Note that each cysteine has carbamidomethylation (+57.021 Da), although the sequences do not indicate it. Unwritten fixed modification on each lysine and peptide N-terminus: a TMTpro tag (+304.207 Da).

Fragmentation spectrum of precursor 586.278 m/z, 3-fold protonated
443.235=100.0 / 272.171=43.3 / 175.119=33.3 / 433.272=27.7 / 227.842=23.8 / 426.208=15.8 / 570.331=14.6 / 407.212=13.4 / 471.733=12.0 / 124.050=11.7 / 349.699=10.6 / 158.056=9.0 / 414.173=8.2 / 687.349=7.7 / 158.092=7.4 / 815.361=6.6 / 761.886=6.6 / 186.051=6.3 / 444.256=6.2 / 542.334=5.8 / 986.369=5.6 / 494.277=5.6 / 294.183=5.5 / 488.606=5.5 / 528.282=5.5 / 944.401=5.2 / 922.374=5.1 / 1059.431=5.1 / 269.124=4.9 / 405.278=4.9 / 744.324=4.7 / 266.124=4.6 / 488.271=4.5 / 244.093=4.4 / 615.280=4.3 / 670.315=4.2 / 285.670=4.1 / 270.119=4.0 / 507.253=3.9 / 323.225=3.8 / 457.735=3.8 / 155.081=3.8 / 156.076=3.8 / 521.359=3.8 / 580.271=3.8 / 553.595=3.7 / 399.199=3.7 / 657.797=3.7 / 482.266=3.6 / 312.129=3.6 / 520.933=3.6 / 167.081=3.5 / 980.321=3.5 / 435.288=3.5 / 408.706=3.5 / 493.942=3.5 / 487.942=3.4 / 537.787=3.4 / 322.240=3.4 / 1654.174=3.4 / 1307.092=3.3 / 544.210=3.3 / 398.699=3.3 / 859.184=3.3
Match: QHQDEAEGDPGNR (0.99)
Modified residues: only the fixed ones | Chemical formula: C64[13C]7H110N22[15N]2O28 | Theoretical neutral mass: 1755.8097 Da | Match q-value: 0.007 | Protein match: Golgi integral membrane protein 4 (GOLIM4, O00461) | Position in protein: 511-523 | Neutral mass: 1755.812 Da | Peptide ends: one end was not made by the enzyme
Fragment matches: 175.12 is y_1, 443.24 is y_4, 615.28 is y_6, 744.32 is y_7, 815.36 is y_8, 944.40 is y_9, 1059.43 is y_10, 433.27 is b_1, 570.33 is b_2, 285.67 is b_2^2, 349.70 is b_3^2, 407.21 is b_4^2, 471.73 is b_5^2, 507.25 is b_6^2, 657.80 is b_9^2, 158.09 is y_1-NH3, 426.21 is y_4-NH3, 398.70 is b_4-NH3^2, 405.28 is a_1, 542.33 is a_2, 580.27 is prec-H2O^3, 155.08 is PG internal, 244.09 is QD internal, 266.12 is HQ internal, 269.12 is PGN internal

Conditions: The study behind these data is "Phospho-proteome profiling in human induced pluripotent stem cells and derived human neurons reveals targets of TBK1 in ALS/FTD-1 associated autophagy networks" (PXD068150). The sample is from Homo sapiens. Experimental condition: method: TMTpro 18-plex, Orbitrap HCD MS2. Enzyme: trypsin. Dissociation method: HCD.